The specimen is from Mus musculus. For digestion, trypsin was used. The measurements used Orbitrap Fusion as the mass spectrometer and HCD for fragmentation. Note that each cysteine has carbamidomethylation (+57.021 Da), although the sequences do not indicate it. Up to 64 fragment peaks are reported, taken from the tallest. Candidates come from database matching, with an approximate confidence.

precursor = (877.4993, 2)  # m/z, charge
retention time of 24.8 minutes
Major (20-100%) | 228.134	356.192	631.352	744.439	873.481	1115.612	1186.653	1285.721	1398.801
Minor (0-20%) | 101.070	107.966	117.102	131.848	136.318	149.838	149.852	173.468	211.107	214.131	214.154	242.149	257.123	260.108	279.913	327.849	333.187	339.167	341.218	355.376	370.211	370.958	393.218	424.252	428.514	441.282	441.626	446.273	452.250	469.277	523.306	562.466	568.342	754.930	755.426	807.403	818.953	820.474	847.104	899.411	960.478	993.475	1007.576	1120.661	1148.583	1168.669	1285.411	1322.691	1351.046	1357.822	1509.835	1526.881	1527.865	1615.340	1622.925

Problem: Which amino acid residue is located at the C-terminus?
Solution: R (arginine).

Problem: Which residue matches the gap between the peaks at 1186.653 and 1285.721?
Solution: Observed difference: 99.068. Matching residue: valine (V). Residue mass: 99.068.

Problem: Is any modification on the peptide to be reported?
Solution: Yes, modified as follows: a diglycine remnant of ubiquitin on K7.

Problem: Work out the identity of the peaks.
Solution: 101.07 [immonium Q]; 211.11 [b(2)-NH3]; 214.15 [int(QL-CO)]; 228.13 [b(2)]; 242.15 [int(QL)]; 257.12 [int(QQ)]; 333.19 [y(3)]; 339.17 [b(3)-NH3]; 341.22 [int(QLV)]; 356.19 [b(3)]; 370.21 [int(QQL)]; 441.28 [a(4)]; 446.27 [y(4)]; 452.25 [b(4)-NH3]; 469.28 [b(4)]; 568.34 [b(5)]; 631.35 [y(6)]; 744.44 [y(7)]; 754.93 [y(13)-H2O++]; 755.43 [y(13)-NH3++]; 818.95 [y(14)-H2O++]; 873.48 [y(8)]; 1115.61 [y(9)]; 1186.65 [y(10)]; 1285.72 [y(11)]; 1398.80 [y(12)]; 1509.84 [y(13)-NH3]; 1526.88 [y(13)]

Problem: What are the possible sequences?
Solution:
1. VQQLVAK(gg)ELGQIGTR | almost certain, 99%